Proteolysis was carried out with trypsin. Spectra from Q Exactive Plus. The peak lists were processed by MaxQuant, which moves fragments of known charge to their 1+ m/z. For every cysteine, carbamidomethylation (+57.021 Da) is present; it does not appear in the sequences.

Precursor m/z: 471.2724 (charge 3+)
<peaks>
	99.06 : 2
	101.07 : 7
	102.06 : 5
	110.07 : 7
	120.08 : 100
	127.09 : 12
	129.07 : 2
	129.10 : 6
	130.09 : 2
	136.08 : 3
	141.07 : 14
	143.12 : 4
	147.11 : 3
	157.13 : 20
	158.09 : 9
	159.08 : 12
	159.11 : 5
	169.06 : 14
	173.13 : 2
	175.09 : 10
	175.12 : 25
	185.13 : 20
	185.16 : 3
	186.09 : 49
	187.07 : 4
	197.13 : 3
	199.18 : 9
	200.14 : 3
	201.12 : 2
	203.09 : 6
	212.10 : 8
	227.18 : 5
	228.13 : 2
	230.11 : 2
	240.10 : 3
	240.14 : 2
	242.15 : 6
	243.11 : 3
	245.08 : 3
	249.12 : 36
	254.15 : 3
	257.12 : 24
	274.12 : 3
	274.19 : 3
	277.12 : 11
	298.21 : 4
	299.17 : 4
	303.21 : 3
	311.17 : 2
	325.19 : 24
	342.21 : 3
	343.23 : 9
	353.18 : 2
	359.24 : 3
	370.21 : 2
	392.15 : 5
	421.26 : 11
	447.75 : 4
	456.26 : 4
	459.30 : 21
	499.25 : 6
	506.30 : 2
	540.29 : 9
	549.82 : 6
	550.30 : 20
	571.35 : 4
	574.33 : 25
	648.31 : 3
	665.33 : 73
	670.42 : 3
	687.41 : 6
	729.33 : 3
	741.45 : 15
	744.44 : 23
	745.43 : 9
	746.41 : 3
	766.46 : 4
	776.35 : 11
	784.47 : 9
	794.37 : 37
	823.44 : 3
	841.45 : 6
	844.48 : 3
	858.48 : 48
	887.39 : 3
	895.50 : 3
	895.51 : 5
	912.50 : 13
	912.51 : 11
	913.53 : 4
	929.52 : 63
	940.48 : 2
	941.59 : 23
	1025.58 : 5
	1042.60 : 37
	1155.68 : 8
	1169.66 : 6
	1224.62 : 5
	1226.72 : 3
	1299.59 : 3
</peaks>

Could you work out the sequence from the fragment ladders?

Charge 3+ and m/z 471.2724 put the neutral mass of the precursor at 1410.795 Da.

y-ion series, C-terminus onward, starting at 19.018 (water plus a proton):
y1 175.12: +156.10 = R
y2 303.21: +128.09 = K
y? 459.30: +156.09 = a gap that could be R, or G + V
y? 574.33: +115.03 = D
y? 687.41: +113.08 = L/I
y? 744.44: +57.03 = G
y? 858.48: +114.04 = N
y? 929.52: +71.04 = A
y? 1042.60: +113.08 = L/I
y? 1155.68: +113.08 = L/I
y? 1226.72: +71.04 = A
Final y -> MH+: 185.08 = a gap that could be A + N, or G + Q

Beginning at a proton (1.007), read the b ions from the N-terminus:
b2 186.09: +185.08 = a gap that could be A + N, or G + Q
b3 257.12: +71.03 = A
b4 370.21: +113.09 = L/I

What the steps support is (185.08 Da)ALLANGLD(156.09 Da)KR; they leave the rest open. Read L as L or I.

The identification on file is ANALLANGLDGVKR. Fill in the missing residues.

185.08: AN, 185.080 by calculation
156.09: GV, 156.090 by calculation
Calculated mass 1410.794 Da; observed 1410.795 Da.

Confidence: confident, 99%
Fragment assignments: 175.12 = y1, 303.21 = y2, 459.30 = y4, 574.33 = y5, 687.41 = y6, 744.44 = y7, 858.48 = y8, 929.52 = y9, 1042.60 = y10, 1155.68 = y11, 1226.72 = y12, 186.09 = b2, 257.12 = b3, 370.21 = b4, 841.45 = y8-NH3, 912.50 = y9-NH3, 456.26 = y9-H2O(2+), 1025.58 = y10-NH3, 169.06 = b2-NH3, 240.10 = b3-NH3, 353.18 = b4-NH3, 158.09 = a2, 342.21 = a4, 243.11 = int(ANG), 298.21 = int(ALL), 299.17 = int(NAL)